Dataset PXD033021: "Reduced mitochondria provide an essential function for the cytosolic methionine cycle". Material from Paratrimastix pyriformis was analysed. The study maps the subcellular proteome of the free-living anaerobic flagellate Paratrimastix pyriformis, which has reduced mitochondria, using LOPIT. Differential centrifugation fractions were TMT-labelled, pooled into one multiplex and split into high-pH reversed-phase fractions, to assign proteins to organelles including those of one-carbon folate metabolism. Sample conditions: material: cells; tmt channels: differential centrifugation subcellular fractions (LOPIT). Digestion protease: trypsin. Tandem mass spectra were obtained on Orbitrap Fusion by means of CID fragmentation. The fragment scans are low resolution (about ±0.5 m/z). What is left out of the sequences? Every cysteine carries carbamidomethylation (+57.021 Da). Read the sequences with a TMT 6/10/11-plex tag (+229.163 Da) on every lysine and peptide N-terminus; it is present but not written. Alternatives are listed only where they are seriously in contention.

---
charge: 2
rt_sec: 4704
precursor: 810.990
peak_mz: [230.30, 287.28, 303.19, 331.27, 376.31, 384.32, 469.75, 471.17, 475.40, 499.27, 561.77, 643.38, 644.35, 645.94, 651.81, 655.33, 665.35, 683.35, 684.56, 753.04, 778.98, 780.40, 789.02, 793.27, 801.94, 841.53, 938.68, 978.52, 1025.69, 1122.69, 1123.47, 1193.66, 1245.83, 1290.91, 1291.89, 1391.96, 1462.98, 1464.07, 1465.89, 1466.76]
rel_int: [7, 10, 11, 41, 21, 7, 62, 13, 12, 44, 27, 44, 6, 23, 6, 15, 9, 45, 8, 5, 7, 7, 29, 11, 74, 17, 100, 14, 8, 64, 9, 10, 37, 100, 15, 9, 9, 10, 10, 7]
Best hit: TPAPSPPTPAVK (firm, 99%)
Modified residues: only the fixed ones
Chemical formula: C69[13C]8H127N15[15N]2O20
Calculated mass: 1619.9652 Da
Species: Paratrimastix pyriformis
Assignments: a1 303.19; b1 331.27; y1 376.31; y7(2+) 469.75; a3 471.17; y2 475.40; b3 499.27; y9(2+) 561.77; y4 643.38; y4 M+1 644.35; y11(2+) 645.94; a5 655.33; b5-18 665.35; b5 683.35; b6 780.40; parent-18(2+) 801.94; y6 841.53; y7 938.68; b8 978.52; y8 1025.69; y9 1122.69; y10 1193.66; b11 1245.83; y11 1290.91; y11 M+1 1291.89